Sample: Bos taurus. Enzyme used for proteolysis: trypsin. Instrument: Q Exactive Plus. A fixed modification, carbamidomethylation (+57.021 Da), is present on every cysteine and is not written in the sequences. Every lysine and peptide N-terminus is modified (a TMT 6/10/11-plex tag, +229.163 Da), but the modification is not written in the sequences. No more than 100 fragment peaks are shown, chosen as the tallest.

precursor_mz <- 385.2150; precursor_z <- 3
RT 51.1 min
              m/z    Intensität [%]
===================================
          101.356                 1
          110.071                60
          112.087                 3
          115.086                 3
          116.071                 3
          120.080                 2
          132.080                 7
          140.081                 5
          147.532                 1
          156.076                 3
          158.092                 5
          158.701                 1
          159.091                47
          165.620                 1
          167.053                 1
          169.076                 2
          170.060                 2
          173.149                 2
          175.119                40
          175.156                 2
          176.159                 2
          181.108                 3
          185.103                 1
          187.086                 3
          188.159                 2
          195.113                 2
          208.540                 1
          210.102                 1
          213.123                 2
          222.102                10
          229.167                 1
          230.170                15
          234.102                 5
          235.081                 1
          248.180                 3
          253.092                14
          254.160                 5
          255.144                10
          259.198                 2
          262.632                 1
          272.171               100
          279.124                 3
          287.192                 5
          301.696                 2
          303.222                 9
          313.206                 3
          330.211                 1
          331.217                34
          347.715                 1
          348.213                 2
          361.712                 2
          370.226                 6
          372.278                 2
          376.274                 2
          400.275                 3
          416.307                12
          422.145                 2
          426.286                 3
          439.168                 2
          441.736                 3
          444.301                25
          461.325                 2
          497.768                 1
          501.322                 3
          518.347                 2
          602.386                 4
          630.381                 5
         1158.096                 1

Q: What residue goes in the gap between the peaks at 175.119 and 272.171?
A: Gap 97.052: proline (P), residue mass 97.053.

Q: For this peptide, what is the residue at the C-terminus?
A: Arginine (R).

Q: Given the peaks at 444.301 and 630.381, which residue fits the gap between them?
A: The match is tryptophan (W): gap 186.080, residue mass 186.079.

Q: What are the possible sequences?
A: TLWHDPR
Match probability: 95%

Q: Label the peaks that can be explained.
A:
110.071 → imm H
112.087 → imm R-NH3
158.092 → y1-NH3
159.091 → imm W
175.119 → y1
230.170 → intact tag
253.092 → int. HD
254.160 → y2-H2O
255.144 → y2-NH3
262.632 → y4 2+
272.171 → y2
303.222 → a1
331.217 → b1
416.307 → a2
426.286 → b2-H2O
439.168 → int. WHD
441.736 → b5 2+
444.301 → b2
602.386 → a3
630.381 → b3

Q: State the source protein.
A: Thrombospondin-1 (THBS1, Q28178), residues 1092 to 1098.

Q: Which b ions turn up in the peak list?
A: b1, b2, b3 and b5.

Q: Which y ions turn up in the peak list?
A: y1, y2 and y4.